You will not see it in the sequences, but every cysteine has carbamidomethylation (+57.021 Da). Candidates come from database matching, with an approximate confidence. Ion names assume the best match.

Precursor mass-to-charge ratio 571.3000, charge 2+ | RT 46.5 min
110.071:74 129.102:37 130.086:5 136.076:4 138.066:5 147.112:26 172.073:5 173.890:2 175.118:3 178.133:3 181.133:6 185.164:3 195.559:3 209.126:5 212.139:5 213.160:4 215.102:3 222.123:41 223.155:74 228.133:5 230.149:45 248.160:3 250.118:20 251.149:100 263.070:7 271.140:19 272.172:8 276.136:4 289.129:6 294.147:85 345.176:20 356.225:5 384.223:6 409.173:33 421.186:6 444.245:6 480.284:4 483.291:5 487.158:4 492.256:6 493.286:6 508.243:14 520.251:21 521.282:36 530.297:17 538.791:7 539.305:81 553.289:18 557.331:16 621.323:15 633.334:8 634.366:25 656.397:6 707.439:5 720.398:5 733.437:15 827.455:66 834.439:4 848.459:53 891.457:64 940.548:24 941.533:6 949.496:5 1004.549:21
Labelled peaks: 147.112 [y1]; 294.147 [y2]; 409.173 [y3]; 508.243 [y4]; 621.323 [y5]; 720.398 [y6]; 834.439 [y7]; 891.457 [y8]; 1004.549 [y9]; 251.149 [b2]; 521.282 [b5]; 634.366 [b6]; 733.437 [b7]; 848.459 [b8]; 129.102 [y1-H2O]; 130.086 [y1-NH3]; 230.149 [y2-CH4SO]; 276.136 [y2-H2O]; 345.176 [y3-CH4SO]; 444.245 [y4-CH4SO]; 557.331 [y5-CH4SO]; 656.397 [y6-CH4SO]; 827.455 [y8-CH4SO]; 940.548 [y9-CH4SO]; 223.155 [a2]; 493.286 [a5]; 539.305 [parent-CH4SO++]; 172.073 [internal-GN]; 185.164 [internal-VL-CO]; 213.160 [internal-VL]; 215.102 [internal-VD]; 263.070 [internal-DM[Oxidation]]; 271.140 [internal-GNV]; 384.223 [internal-LGNV]; 110.071 [imm(H)]
Interpretation: HLGNVLVDM[Oxidation]K (prob. 90%)
Modifications: oxidation on M9
Elemental formula: C49H84N14O15S
Share of listed intensity explained: 81%
Backbone bonds with an ion: 9 of 9
Stretches of unproven order: none

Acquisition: Taxon: Homo sapiens. Ions fragmented via HCD.